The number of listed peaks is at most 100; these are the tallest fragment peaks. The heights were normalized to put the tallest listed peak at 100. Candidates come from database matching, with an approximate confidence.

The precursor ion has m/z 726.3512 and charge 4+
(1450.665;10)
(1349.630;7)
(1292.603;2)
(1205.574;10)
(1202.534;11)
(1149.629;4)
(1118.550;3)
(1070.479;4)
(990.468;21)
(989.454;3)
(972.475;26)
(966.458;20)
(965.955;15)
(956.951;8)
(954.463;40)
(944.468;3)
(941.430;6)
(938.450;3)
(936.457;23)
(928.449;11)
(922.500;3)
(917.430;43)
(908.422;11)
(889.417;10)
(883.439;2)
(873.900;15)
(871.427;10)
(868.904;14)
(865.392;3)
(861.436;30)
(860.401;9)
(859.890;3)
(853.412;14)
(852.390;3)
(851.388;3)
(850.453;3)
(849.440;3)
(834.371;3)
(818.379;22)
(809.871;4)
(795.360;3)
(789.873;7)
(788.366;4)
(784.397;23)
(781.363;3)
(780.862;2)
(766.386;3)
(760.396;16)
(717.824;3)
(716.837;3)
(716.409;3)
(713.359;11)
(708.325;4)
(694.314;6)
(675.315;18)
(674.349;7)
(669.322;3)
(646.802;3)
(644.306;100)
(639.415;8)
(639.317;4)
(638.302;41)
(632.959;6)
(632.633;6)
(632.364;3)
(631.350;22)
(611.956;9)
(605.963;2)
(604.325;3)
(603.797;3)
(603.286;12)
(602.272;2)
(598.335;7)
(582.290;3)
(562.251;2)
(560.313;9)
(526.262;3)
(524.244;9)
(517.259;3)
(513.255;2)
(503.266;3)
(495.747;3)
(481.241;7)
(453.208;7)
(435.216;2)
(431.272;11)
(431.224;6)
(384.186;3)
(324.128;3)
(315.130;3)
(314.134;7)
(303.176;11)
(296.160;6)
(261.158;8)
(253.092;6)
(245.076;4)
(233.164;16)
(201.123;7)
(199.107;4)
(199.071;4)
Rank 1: FLSLHDASTPPTGQTGSSQETEAEKQR (secure)
Modifications: none
Elemental formula: C121H192N36O47
Explained intensity: 69%
Backbone bonds with an ion: 23 of 26
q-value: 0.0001
Observed mass: 2901.376 Da
Annotated peaks: 199.107 int(TP) | 201.123 int(LS) | 233.164 a2 | 253.092 int(HD) | 261.158 b2 | 296.160 int(TPP) | 303.176 y2 | 324.128 int(HDA) | 384.186 int(PTGQ) | 431.224 y7(2+) | 431.272 y3 | 453.208 int(SLHD) | 481.241 int(PPTGQ) | 495.747 y8(2+) | 526.262 b10-H2O(2+) | 560.313 y4 | 582.290 int(PPTGQT) | 598.335 b5 | 603.286 y10(2+) | 611.956 y17(3+) | 631.350 y5 | 644.306 y18(3+) | 646.802 y11(2+) | 675.315 y12(2+) | 713.359 b6 | 716.837 y13-H2O(2+) | 760.396 y6 | 766.386 b7-H2O | 780.862 y14-H2O(2+) | 781.363 y14-NH3(2+) | 784.397 b7 | 789.873 y14(2+) | 809.871 y15-NH3(2+) | 818.379 y15(2+) | 852.390 y24(3+) | 853.412 b8-H2O | 859.890 y16-H2O(2+) | 861.436 y7 | 868.904 y16(2+) | 871.427 b8 | 908.422 y17-H2O(2+) | 917.430 y17(2+) | 954.463 b9-H2O | 956.951 b19(2+) | 965.955 y18(2+) | 966.458 y18(2+) M+1 | 972.475 b9 | 1118.550 y9 | 1205.574 y10 | 1292.603 y11 | 1349.630 y12 | 1450.665 y13

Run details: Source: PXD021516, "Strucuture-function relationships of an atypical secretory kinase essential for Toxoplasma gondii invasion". Species of origin: Toxoplasma gondii GT1. Peptides were produced with trypsin as the protease. Run on Q Exactive Plus.